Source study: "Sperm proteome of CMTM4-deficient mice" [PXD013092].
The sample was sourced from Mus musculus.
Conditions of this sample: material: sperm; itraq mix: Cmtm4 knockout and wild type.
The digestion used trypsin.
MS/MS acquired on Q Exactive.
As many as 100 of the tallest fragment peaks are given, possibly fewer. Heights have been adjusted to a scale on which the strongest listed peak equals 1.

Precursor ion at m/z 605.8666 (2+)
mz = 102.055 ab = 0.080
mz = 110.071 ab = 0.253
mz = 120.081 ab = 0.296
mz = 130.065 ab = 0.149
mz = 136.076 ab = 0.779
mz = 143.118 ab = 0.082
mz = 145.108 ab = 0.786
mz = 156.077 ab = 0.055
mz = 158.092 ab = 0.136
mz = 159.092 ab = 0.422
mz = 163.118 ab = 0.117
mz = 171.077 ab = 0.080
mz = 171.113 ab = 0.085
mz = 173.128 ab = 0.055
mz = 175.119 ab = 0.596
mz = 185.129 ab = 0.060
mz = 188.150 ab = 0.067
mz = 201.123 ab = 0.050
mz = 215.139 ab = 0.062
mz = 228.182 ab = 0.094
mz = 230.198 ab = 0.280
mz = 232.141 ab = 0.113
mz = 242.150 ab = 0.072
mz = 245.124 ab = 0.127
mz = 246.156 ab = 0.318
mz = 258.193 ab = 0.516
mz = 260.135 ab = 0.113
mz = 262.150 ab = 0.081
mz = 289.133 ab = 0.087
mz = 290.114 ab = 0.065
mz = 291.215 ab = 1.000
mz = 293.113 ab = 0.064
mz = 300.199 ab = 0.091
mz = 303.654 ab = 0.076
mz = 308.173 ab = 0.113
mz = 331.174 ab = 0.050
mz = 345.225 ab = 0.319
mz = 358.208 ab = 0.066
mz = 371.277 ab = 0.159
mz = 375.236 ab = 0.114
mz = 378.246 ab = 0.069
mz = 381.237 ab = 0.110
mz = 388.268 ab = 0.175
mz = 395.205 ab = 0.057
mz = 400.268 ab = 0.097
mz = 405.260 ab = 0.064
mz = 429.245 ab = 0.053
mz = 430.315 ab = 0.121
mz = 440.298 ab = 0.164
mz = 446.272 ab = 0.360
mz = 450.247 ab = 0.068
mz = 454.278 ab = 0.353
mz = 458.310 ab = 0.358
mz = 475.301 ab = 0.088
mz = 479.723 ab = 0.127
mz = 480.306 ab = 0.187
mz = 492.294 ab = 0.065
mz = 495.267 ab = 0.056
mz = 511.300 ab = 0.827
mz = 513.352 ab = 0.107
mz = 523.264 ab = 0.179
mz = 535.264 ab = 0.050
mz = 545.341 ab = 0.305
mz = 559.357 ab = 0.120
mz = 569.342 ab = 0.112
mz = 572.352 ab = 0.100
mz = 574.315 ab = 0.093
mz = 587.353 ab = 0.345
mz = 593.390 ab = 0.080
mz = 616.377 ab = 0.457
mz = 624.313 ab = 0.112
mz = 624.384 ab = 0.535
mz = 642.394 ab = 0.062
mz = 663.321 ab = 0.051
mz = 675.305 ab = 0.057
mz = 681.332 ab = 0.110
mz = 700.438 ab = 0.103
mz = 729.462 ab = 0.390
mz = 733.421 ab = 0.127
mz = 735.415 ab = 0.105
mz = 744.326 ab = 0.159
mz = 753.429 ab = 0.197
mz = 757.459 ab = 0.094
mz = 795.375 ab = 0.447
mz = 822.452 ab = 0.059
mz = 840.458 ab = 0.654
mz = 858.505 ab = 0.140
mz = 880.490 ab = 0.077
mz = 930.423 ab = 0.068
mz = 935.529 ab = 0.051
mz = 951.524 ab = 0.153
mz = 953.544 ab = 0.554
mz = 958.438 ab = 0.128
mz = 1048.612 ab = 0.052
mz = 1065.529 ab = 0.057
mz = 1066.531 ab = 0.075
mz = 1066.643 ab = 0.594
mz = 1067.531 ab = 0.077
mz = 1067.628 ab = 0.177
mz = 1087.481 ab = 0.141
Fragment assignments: y1 +K[iTRAQ4plex] 291.215, y2 +Y 454.278, y3 +G 511.300, y4 +L 624.384, y5 +E 753.429, y6 +S 840.458, y7 +L 953.544, b1 +[iTRAQ4plex]-L 258.193, b2 +L 371.277, b3 +S 458.310, b4 +E 587.353, b5 +L 700.438, b6 +G 757.459, y5-H2O 735.415, y6-H2O 822.452, y7-H2O 935.529, b3-H2O 440.298, b4-H2O 569.342, a1 230.198, a3 430.315, a4 559.357, a6 729.462, imm E 102.055, imm Y 136.076, intact tag 145.108
Best candidate: [iTRAQ4plex]-LLSELGYK[iTRAQ4plex]
Estimated probability: 99%
Monoisotopic mass: 1209.7213 Da
Precursor mass error: -2.2 ppm
Bond coverage: 7 of 7
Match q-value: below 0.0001
Measured neutral mass: 1209.719 Da
Residues the ladder does not order: none